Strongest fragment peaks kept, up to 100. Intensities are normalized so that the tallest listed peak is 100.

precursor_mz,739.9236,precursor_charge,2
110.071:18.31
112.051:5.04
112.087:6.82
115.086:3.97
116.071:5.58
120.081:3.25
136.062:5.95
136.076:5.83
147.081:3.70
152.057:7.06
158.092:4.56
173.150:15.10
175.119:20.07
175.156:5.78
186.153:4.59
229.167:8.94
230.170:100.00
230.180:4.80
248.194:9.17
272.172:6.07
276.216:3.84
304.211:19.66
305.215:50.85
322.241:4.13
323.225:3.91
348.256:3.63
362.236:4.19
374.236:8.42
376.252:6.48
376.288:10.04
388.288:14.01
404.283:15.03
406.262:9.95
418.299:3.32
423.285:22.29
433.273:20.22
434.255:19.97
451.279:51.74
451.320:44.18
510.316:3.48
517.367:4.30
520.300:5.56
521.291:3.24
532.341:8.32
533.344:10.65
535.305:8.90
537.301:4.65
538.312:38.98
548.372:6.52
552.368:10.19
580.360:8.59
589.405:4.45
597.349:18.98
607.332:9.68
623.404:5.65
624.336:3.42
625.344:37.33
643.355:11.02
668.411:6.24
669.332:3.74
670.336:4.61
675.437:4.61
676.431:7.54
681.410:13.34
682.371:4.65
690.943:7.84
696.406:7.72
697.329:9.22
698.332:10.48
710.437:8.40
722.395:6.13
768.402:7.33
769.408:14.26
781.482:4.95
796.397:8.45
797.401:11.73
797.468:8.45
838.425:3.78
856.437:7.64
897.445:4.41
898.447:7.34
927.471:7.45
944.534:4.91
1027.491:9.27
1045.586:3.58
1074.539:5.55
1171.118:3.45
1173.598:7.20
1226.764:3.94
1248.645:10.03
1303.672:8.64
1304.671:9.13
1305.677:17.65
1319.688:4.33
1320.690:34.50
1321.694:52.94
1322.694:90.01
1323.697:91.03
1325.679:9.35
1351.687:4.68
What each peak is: 305.22: whole tag, 451.32: y(1), 434.26: b(1), 769.41: b(4), 552.37: y(2), 406.26: a(1), 535.31: b(2), 797.47: y(5), 710.44: y(4), 856.44: b(5), 927.47: b(6), 623.40: y(3), 944.53: y(6), 682.37: b(3), 838.43: b(5)-H2O, 1045.59: y(7), 120.08: immonium F
Candidate peptides:
1. (+304.21)-ETFSSATK(+304.21) 90%
Mods: a TMTpro tag on the N-terminus and a TMTpro tag on K8
Molecular formula: C53[13C]14H109N11[15N]4O21
Precursor mass error: +3.6 ppm
Explained intensity: 16%
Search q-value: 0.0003
From protein: Xyloside xylosyltransferase 1 (XXYLT1, Q8NBI6)
Observed mass: 1477.833 Da

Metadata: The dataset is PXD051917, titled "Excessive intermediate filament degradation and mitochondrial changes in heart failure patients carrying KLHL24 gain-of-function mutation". The biological source of the sample is Homo sapiens. Protease for the digest: trypsin. Mass spectrometer: Orbitrap Exploris 480. Fragmentation method: HCD.